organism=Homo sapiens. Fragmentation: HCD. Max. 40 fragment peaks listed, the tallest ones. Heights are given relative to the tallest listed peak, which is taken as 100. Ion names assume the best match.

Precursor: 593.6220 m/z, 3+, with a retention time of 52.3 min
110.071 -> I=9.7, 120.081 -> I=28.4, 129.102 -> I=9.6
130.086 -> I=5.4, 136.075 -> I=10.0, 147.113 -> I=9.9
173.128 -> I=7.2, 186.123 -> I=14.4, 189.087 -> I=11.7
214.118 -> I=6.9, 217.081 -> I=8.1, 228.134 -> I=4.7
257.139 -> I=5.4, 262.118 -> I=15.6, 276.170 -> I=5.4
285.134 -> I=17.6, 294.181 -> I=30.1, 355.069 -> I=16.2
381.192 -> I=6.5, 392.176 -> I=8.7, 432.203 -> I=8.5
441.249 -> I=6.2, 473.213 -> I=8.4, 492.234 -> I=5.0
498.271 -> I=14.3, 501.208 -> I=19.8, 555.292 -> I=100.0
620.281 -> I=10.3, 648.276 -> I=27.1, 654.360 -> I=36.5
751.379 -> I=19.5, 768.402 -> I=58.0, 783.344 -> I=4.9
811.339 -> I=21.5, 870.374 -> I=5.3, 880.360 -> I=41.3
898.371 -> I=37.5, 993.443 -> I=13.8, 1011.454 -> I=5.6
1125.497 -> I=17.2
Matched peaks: y5 555.292, y7 768.402, b7-H2O 880.360, b7 898.371, y6 654.360, y2 294.181, imm F 120.081, b5 648.276, b6 811.339, b4 501.208, y7-NH3 751.379, int(FH) 285.134, b9 1125.497, int(GGF) 262.118, int(NV-CO) 186.123, y4 498.271, b8-H2O 993.443, a2 189.087, a5 620.281, imm Y 136.075, y1 147.113, imm H 110.071, y1-H2O 129.102, int(FHF) 432.203, a4 473.213, b2 217.081, int(NV) 214.118, y3 441.249, b8 1011.454, y2-H2O 276.170, int(FH-CO) 257.139, y1-NH3 130.086, a7 870.374, a6 783.344, int(IN) 228.134
Candidate: SEFHFYSINVGGFFK (near certain)
Mods: none
Molecular formula: C87H115N19O22
Calculated mass: 1777.8464 Da
Mass error: -1.3 ppm
Explained intensity: 94%
Cleavages seen: 12 of 14
Protein: Tumor necrosis factor ligand superfamily member 11 (TNFSF11, O14788)
Protein's organism: Homo sapiens
Measured neutral mass: 1777.844 Da